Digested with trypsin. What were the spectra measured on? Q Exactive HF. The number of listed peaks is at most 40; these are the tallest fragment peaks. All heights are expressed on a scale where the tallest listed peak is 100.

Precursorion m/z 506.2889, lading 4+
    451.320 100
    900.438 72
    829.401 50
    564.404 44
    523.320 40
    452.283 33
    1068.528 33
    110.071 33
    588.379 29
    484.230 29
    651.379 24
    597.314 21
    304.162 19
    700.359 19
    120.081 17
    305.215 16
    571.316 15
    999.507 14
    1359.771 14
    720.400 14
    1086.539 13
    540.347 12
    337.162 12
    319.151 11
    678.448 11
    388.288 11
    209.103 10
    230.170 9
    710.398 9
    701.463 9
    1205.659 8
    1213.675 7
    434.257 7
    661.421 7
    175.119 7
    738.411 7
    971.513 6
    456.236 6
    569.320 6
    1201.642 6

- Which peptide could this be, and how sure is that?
  HAQFLLVNFNHIHK[TMTpro], confident

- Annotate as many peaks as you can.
  110.07 [imm H]; 120.08 [imm F]; 209.10 [b2]; 305.22 [intact tag]; 319.15 [b3-H2O]; 337.16 [b3]; 451.32 [y1]; 456.24 [a4]; 484.23 [b4]; 569.32 [a5]; 588.38 [y2]; 597.31 [b5]; 701.46 [y3]; 710.40 [b6]; 1213.68 [y7]